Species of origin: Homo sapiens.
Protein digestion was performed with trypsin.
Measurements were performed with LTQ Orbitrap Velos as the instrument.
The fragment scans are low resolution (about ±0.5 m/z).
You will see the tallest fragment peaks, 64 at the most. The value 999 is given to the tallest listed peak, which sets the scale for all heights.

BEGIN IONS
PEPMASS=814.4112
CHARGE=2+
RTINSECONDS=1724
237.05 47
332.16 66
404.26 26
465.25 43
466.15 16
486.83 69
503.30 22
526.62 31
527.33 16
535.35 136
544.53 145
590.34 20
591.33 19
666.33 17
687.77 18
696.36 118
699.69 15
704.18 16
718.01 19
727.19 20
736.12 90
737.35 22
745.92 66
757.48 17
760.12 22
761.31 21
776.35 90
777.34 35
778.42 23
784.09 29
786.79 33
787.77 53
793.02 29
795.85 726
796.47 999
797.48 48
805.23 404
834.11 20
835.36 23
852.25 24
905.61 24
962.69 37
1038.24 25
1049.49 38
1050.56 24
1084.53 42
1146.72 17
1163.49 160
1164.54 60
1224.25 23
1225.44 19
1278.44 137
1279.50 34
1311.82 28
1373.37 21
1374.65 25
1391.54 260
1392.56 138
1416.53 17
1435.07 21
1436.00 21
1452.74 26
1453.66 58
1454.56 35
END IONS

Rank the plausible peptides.
HVLDNSGEWSVTKR
Match probability: 0.90

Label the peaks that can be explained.
| m/z | ion |
|---|---|
| 805.23 | p-H2O++ |
| 1391.54 | y12 |
| 1163.49 | y10 |
| 1392.56 | y12 isotope |
| 1278.44 | y11 |
| 696.36 | y12++ |
| 776.35 | y6 |
| 332.16 | b3-H2O |
| 745.92 | y13++ |
| 1164.54 | y10 isotope |
| 1453.66 | b13 |
| 237.05 | b2 |
| 465.25 | b4 |
| 1049.49 | y9 |
| 777.34 | y6 isotope |
| 1454.56 | b13 isotope |
| 1279.50 | y11 isotope |
| 404.26 | y3 |
| 1374.65 | y12-NH3 |
| 852.25 | b8 |
| 1050.56 | y9 isotope |
| 835.36 | b8-NH3 |
| 503.30 | y4 |
| 590.34 | y5 |
| 666.33 | b6 |
| 466.15 | b4 isotope |

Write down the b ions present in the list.
b2, b4, b6, b8 and b13.

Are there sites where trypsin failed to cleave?
Cleavage did not occur after K13; the total is 1.

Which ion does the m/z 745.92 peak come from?
The ion y13++ accounts for m/z 745.92: the last 13 residues (VLDNSGEWSVTKR), charge 2+.